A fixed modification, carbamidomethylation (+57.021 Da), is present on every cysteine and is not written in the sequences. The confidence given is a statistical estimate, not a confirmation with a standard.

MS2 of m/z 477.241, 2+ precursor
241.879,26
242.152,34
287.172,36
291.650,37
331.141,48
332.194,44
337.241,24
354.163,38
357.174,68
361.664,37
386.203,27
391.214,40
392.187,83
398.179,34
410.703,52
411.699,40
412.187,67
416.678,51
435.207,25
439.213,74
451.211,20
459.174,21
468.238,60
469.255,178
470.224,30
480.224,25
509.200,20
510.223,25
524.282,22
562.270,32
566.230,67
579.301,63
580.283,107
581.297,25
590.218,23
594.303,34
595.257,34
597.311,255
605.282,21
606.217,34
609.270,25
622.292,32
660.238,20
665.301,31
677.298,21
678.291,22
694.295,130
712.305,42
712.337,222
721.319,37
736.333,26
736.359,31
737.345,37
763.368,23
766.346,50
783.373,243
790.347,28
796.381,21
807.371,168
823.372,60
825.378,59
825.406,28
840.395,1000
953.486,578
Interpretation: LGADQHNAK (99%)
Theoretical neutral mass: 952.4726 Da | Share of listed intensity explained: 56% | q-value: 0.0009
Assigned peaks:
mz,ion
332.194,y3 +NAK
469.255,y4 +H
597.311,y5 +Q
712.337,y6 +D
783.373,y7 +A
392.187,y7++
840.395,y8 +G
242.152,b3 +LGA
357.174,b4 +D
622.292,b6 +QH
736.333,b7 +N
807.371,b8 +A
580.283,y5-NH3
766.346,y7-NH3
823.372,y8-NH3
411.699,y8-H2O++
412.187,y8-NH3++
790.347,b8-NH3
468.238,precursor-H2O++

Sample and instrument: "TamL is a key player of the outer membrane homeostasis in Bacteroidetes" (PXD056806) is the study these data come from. The sample was sourced from Flavobacterium johnsoniae. Conditions of this sample: medium: CYE medium. Protease for the digest: trypsin. Instrument: timsTOF Pro.